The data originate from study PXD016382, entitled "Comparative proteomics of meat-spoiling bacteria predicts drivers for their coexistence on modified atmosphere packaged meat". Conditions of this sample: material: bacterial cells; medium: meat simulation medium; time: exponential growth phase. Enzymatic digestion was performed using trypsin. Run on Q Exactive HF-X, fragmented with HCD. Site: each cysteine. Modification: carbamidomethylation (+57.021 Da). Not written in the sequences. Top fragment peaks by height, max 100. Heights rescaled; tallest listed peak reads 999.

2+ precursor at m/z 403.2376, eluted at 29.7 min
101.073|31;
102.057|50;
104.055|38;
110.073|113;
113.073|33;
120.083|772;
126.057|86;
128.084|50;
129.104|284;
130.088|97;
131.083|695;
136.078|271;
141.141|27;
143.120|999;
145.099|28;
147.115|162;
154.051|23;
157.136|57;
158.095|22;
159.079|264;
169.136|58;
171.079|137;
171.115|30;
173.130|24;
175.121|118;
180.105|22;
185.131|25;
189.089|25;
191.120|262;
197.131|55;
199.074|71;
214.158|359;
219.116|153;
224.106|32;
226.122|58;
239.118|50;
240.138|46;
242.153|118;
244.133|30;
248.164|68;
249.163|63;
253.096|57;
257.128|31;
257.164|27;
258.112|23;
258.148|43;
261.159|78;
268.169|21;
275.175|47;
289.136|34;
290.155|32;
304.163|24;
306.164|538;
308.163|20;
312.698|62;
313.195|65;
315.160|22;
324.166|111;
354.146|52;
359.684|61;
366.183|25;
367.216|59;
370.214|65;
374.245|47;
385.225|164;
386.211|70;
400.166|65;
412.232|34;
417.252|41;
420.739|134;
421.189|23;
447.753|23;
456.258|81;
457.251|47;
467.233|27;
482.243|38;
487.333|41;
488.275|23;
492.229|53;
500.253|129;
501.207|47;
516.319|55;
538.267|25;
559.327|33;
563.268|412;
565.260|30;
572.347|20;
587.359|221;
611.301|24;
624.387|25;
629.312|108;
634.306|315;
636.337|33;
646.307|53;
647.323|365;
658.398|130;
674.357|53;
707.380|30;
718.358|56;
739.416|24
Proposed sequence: FAAIQQK
Match confidence: 98%
Error: +14.0 ppm
Intensity explained: 25%
Backbone bonds with an ion: 5 of 6
Source protein: Dihydroorotase (pyrC, A0AAW8RA82)
Observed mass: 804.461 Da
Peaks accounted for:
147.115,y1 +K
275.175,y2 +Q
516.319,y4 +IQ
587.359,y5 +A
658.398,y6 +A
219.116,b2 +FA
290.155,b3 +A
129.104,y1-H2O
130.088,y1-NH3
257.164,y2-H2O
258.148,y2-NH3
386.211,y3-NH3
385.225,b4-H2O
191.120,a2
370.214,internal IQQ
101.073,imm. Q
120.083,imm. F